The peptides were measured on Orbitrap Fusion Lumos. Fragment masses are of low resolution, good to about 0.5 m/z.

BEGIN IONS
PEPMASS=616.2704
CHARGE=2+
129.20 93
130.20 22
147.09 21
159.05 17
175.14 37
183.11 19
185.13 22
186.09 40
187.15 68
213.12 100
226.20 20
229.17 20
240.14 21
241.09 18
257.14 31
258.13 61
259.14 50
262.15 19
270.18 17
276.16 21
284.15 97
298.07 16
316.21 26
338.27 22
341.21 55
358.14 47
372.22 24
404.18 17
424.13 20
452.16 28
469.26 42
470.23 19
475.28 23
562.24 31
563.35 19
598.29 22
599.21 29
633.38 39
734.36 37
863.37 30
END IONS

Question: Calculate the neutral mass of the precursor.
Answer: Taking the proton mass 1.00728 off the m/z and then multiplying by 2 gives 1230.526 Da.

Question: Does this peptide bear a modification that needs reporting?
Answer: Yes; ammonia loss on the N-terminus.

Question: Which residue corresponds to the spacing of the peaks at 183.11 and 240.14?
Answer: Subtraction gives 57.03, which matches the residue mass of glycine (G) (57.02).

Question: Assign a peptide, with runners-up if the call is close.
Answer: [-17.0265]-QAGEETASHYR (almost certain)

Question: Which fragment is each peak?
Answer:
633.38  y5
734.36  y6
175.14  y1
562.24  y4
863.37  y7
599.21  b6
475.28  y3
338.27  y2
240.14  b3
183.11  b2